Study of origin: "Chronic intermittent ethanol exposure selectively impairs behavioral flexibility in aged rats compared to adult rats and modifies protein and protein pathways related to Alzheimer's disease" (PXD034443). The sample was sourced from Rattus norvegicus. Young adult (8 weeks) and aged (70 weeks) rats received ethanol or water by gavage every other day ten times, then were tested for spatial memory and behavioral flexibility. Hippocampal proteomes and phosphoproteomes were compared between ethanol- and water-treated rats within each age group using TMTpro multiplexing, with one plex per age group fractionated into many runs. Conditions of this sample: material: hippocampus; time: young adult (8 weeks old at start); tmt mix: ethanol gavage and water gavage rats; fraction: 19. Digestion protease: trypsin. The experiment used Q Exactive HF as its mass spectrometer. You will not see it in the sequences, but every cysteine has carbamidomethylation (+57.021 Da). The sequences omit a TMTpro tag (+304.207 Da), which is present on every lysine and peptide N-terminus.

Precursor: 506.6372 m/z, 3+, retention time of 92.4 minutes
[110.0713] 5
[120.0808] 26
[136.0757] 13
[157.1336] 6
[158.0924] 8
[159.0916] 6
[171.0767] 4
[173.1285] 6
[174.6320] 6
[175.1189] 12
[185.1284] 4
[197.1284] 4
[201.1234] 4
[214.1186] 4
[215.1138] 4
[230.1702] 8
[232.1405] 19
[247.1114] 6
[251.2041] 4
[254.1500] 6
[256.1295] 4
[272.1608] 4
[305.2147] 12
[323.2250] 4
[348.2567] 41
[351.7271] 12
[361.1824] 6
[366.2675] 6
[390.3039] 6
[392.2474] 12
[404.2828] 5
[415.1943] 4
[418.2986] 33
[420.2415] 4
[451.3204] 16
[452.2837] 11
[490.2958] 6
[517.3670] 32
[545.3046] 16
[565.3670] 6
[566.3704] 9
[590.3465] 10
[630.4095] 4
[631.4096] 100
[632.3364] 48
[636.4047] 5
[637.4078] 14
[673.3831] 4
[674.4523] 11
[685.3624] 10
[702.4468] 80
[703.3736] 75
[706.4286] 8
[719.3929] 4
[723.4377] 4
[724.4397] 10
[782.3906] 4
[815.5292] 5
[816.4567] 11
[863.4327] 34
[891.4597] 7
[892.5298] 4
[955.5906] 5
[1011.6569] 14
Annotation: 631.41 (b(3)); 702.45 (b(4)); 703.37 (y(7)); 632.34 (y(6)); 418.30 (b(1)); 517.37 (b(2)); 232.14 (y(2)); 545.30 (y(5)); 305.21 (cleaved tag); 175.12 (y(1)); 674.45 (a(4)); 816.46 (y(8)); 685.36 (y(7)-H2O); 158.09 (y(1)-NH3); 173.13 (internal-SL-CO); 254.15 (internal-LAS-H2O); 390.30 (a(1)); 361.18 (y(3)); 157.13 (internal-AL-CO); 815.53 (b(5)); 955.59 (b(7)-H2O); 185.13 (internal-AL); 272.16 (internal-LAS); 415.19 (y(4)-NH3); 215.11 (y(2)-NH3); 201.12 (internal-SL); 214.12 (internal-VN)
Candidates, best first:
1. LVNALASLAEGR: near certain
Formula: C60[13C]7H117N17[15N]2O20
Calculated mass: 1516.8898 Da
Precursor mass error: -0.0 ppm
Explained intensity: 61%
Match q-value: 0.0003
Order taken from the database: L8-A9